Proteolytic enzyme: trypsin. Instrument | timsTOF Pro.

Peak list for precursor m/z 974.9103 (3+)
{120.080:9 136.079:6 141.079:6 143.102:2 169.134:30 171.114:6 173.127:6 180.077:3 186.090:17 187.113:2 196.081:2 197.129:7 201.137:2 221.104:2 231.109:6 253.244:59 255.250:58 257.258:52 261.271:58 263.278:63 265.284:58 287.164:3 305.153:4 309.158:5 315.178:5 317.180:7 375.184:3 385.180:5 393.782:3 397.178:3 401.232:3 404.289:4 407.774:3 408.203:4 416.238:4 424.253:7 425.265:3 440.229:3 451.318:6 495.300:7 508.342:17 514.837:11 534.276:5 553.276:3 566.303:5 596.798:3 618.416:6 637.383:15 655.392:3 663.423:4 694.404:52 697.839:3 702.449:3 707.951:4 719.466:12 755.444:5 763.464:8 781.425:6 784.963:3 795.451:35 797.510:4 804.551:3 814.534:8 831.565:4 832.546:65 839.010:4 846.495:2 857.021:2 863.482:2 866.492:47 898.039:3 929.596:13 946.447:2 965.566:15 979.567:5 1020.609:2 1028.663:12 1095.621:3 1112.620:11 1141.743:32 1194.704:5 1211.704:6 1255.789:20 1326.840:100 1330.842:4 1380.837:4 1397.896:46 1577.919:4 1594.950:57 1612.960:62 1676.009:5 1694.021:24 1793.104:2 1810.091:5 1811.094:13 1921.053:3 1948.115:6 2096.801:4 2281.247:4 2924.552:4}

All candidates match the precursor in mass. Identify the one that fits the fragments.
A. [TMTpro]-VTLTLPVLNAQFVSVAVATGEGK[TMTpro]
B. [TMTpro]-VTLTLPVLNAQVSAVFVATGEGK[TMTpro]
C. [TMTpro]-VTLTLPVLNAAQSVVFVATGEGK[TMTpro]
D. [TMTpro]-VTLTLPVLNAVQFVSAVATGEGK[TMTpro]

(C)
Ion matches (b and y): 16 for A, 19 for B, 21 for C and 16 for D.

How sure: 99%
Peak identities:
1326.840,b10
832.546,b5
1612.960,b13
1594.950,b13-18
694.404,y4
866.492,y6
1397.896,b11
795.451,y5
1141.743,b8
169.134,int. PV-28
1694.021,b14-18
1255.789,b9
508.342,y2
965.566,y7
637.383,y3
1811.094,b15
929.596,b6
1028.663,b7
719.466,b4
1112.620,y8
120.080,imm. F
814.534,b5-18
197.129,int. PV
424.253,int. PVLN
1211.704,y9
171.114,int. VA
618.416,b3
451.318,y1
385.180,int. NAAQ
1380.837,b11-17
404.289,b1
1095.621,y8-17
804.551,a5
1793.104,b15-18